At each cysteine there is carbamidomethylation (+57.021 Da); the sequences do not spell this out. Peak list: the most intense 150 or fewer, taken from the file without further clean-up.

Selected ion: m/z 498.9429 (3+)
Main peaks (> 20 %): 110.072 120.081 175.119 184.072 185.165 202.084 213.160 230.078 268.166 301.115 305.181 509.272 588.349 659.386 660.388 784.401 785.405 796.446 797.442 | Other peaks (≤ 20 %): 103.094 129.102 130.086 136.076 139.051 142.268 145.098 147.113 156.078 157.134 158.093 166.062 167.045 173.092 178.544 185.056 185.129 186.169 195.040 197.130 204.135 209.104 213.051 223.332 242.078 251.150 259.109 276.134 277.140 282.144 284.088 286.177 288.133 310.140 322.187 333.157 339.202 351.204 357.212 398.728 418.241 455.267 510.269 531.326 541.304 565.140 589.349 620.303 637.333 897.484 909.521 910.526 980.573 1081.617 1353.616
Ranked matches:
* NDALTAIHAGLTAAR (99%)
Modifications: none; Formula: C63H107N21O21; Theoretical neutral mass: 1493.7950 Da; Error: +7.9 ppm; Cleavages seen: 11 of 14; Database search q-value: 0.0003; Order not fixed by the main ion series: N1-D2, T12-A14
Peaks accounted for:
y1 +R	175.119
y4 +TAA	418.241
y5 +L	531.326
y6 +G	588.349
y7 +A	659.386
y8 +H	796.446
y8^2	398.728
y9 +I	909.521
y9^2	455.267
y10 +A	980.573
y11 +T	1081.617
b2 +ND	230.078
b3 +A	301.115
y1-NH3	158.093
b2-NH3	213.051
b3-NH3	284.088
a2	202.084
internal-TA-CO	145.098
internal-AL-CO	157.134
internal-TA	173.092
internal-AL	185.129
internal-HA	209.104
internal-IH	251.150
internal-ALT-H2O	268.166
internal-ALT	286.177
internal-AIH	322.187
internal-ALTA	357.212
H immonium	110.072
y6 M+1	589.349
y7 M+1	660.388
y8 M+1	797.442
y9 M+1	910.526

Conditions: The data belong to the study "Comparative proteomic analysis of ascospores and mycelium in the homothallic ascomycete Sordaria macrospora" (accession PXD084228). Biological source: Sordaria macrospora. Recorded for this sample: genotype: wild type; medium: SWG medium. Enzymatic digestion was performed using trypsin. Instrument: Q Exactive HF, HCD.